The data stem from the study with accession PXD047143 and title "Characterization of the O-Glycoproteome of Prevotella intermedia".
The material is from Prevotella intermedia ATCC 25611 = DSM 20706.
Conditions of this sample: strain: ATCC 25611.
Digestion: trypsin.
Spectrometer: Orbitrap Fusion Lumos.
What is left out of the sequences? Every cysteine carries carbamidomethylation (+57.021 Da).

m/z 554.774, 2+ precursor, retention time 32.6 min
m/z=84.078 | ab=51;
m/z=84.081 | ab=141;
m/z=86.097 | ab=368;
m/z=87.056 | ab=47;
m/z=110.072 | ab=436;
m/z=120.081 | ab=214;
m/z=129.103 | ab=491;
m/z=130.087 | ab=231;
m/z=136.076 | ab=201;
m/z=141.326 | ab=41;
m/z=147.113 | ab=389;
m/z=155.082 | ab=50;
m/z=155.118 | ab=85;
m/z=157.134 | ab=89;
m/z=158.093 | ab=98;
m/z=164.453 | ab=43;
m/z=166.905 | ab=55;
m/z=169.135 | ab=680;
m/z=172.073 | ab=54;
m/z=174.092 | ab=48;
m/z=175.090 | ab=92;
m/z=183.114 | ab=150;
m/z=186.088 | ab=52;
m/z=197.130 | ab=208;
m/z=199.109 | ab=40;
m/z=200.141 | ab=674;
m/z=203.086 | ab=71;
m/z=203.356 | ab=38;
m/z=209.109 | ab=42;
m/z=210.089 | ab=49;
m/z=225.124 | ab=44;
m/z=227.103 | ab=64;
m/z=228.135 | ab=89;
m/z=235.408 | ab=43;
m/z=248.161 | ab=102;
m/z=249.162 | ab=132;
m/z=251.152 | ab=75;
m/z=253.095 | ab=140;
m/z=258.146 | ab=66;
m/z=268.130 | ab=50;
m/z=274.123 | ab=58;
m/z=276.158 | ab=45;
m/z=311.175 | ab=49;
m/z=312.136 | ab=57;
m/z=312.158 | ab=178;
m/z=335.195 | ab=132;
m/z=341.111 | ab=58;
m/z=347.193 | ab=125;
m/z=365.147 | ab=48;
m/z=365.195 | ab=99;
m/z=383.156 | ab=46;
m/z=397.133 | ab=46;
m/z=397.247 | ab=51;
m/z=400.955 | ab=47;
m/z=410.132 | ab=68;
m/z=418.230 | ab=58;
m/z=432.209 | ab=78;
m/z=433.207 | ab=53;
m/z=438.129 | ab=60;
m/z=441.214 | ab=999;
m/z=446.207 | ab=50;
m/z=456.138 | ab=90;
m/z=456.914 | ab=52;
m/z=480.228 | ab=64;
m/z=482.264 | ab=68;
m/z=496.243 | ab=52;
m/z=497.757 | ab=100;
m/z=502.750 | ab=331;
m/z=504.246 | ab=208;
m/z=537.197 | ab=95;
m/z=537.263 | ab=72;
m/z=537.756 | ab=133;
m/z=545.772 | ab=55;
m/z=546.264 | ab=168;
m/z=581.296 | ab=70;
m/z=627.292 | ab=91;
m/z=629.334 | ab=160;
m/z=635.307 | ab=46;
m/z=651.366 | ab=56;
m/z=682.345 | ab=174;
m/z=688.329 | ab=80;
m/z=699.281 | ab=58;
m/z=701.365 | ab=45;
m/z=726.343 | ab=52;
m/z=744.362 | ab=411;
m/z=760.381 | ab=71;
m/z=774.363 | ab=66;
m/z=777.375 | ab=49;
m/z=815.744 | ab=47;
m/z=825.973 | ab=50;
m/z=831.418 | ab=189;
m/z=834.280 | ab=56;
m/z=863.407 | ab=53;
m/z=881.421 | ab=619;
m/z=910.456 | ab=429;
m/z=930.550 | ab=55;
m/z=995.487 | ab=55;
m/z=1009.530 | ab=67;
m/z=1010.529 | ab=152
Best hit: NLHDFFSTK [firm, 99%]
Chemical formula: C51H73N13O15
Calculated monoisotopic mass: 1107.5349 Da
Bond coverage: 8 of 8
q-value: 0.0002
Neutral mass: 1107.533 Da
Specificity: one end was not made by the enzyme
Order taken from the database: none
Annotated peaks:
imm K-NH3	84.08
imm L/I	86.10
a_1	87.06
imm H	110.07
imm F	120.08
y_1-H2O	129.10
y_1-NH3	130.09
y_1	147.11
a_2	200.14
b_2	228.14
y_2	248.16
internal LH	251.15
internal HD	253.10
y_3	335.20
b_3	365.20
y_7-H2O++	432.21
y_7++	441.21
b_4	480.23
y_4	482.26
y_8++	497.76
precursor-H2O++	545.77
precursor-NH3++	546.26
b_5	627.29
y_5	629.33
y_6	744.36
b_6	774.36
y_7-H2O	863.41
y_7	881.42